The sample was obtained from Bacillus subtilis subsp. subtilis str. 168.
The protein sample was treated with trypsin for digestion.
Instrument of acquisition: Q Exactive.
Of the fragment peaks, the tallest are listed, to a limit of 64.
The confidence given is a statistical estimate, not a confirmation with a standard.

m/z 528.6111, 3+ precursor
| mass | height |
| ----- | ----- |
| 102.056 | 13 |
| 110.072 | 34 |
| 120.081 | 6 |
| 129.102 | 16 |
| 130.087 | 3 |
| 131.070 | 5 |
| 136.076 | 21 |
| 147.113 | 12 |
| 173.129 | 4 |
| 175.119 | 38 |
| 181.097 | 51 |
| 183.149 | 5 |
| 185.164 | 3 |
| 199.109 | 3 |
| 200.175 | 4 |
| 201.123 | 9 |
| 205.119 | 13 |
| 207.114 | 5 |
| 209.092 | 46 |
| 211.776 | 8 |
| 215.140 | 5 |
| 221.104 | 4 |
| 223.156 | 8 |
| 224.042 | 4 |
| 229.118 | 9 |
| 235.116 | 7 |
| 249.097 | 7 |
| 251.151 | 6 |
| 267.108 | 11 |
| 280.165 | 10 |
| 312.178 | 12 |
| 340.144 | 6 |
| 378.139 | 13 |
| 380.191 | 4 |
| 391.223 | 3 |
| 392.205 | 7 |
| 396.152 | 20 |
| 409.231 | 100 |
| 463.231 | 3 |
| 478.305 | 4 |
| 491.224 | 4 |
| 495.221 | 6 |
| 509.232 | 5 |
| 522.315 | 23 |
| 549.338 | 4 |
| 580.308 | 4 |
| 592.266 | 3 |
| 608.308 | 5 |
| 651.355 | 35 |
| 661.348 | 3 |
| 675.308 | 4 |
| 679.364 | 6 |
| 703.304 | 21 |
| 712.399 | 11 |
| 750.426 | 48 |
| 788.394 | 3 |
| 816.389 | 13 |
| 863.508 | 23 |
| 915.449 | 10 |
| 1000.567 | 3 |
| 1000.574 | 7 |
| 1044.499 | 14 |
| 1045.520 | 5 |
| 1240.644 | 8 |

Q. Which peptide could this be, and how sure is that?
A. EPVEEHIVELPHR, 0.99

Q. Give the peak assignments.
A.
175.119: y1
312.178: y2
409.231: y3
205.119: y3++
522.315: y4
651.355: y5
750.426: y6
863.508: y7
1000.567: y8
679.364: y11++
391.223: y3-H2O
392.205: y3-NH3
1240.644: y10-H2O
209.092: b2-H2O
703.304: b6-H2O
816.389: b7-H2O
915.449: b8-H2O
1044.499: b9-H2O
102.056: a1
199.109: a2
201.123: int(VE-CO)
223.156: int(HI-CO)
229.118: int(VE)
249.097: int(EH-H2O)
251.151: int(HI)
267.108: int(EH)
378.139: int(EEH-H2O)
380.191: int(EHI)
396.152: int(EEH)
495.221: int(VEEH)
509.232: int(EEHI)
110.072: imm(H)

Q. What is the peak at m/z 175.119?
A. The ion observed at m/z 175.119 is y1. It represents the last residue (R), charge 1+.